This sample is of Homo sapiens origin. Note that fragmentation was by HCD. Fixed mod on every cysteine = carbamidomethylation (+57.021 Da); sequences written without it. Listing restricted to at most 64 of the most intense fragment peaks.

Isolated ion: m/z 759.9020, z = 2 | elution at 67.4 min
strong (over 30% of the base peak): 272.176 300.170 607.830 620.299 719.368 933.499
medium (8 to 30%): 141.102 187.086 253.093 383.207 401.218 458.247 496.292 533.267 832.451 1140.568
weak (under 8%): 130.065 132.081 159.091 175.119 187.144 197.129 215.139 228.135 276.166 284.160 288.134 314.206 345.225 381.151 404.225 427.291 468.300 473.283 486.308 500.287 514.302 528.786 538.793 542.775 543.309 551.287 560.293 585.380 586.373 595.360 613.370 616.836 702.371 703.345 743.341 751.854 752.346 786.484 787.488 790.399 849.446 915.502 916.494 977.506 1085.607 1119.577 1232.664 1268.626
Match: (+43.01)-DKLWTLVSEQTR
How sure: 98%
Next best: none in contention
Modified residues: carbamylation on the N-terminus
Theoretical neutral mass: 1517.7838 Da
Precursor error: +3.7 ppm
Intensity explained: 72%
Backbone bonds with an ion: 10 of 11
Neutral mass: 1517.789 Da
Stretches of unproven order: D1-K2
Identified fragments:
- y8, 933.499
- y5, 620.299
- internal-LW, 300.170
- y6, 719.368
- internal-LW-CO, 272.176
- y10-H2O²⁺, 607.830
- y7, 832.451
- internal-LWT, 401.218
- y8-H2O²⁺, 458.247
- internal-LWT-H2O, 383.207
- y4, 533.267
- y9-H2O²⁺, 551.287
- y10, 1232.664
- internal-LWTL, 514.302
- imm. W, 159.091
- internal-TL, 215.139
- y1, 175.119
- y3, 404.225
- y9²⁺, 560.293
- internal-TL-H2O, 197.129
- y2, 276.166
- y10²⁺, 616.836
- internal-TL-CO, 187.144
- internal-WTLV, 500.287
- y9, 1119.577
- internal-TLV, 314.206
- internal-WT, 288.134